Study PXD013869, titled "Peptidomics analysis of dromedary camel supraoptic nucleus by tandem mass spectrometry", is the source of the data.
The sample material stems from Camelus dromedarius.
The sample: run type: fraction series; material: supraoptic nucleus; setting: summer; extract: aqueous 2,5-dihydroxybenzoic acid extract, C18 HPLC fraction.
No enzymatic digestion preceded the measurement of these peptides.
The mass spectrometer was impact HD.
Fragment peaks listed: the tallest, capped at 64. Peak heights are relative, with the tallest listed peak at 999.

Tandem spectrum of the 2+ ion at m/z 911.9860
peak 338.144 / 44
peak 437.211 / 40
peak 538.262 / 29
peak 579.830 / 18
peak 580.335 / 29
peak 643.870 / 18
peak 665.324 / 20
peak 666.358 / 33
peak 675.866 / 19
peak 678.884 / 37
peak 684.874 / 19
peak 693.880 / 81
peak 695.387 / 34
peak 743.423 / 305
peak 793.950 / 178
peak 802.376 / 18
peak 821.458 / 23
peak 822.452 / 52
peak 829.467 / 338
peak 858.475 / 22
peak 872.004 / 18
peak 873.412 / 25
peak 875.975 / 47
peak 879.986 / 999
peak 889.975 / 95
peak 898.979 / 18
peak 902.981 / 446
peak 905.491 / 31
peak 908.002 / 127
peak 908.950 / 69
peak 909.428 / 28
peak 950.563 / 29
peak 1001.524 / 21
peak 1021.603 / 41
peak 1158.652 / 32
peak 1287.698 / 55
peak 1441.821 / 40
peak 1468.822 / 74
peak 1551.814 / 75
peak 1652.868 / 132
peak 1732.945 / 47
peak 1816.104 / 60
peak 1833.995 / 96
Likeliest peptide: AVTYTEHAKRKTVTAM[Oxidation], 99%
Modified residues: oxidation on M16
Molecular formula: C78H131N23O25S
Calculated mass: 1821.9407 Da
Precursor error: +9.2 ppm
Bond coverage: 13 of 15
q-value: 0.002
Stretches of unproven order: A1-V2, Y4-T5
Peak assignments: 338.144 [y3], 437.211 [y4], 538.262 [y5], 579.830 [y10++], 665.324 [b6], 666.358 [y6], 684.874 [b12-H2O++], 693.880 [b12++], 743.423 [b13++], 793.950 [b14++], 802.376 [b7], 822.452 [y7], 829.467 [b15++], 873.412 [b8], 879.986 [p-CH4SO++], 902.981 [p-H2O++], 950.563 [y8], 1001.524 [b9], 1021.603 [y9], 1158.652 [y10], 1287.698 [y11], 1468.822 [b13-NH3], 1551.814 [y13], 1652.868 [y14]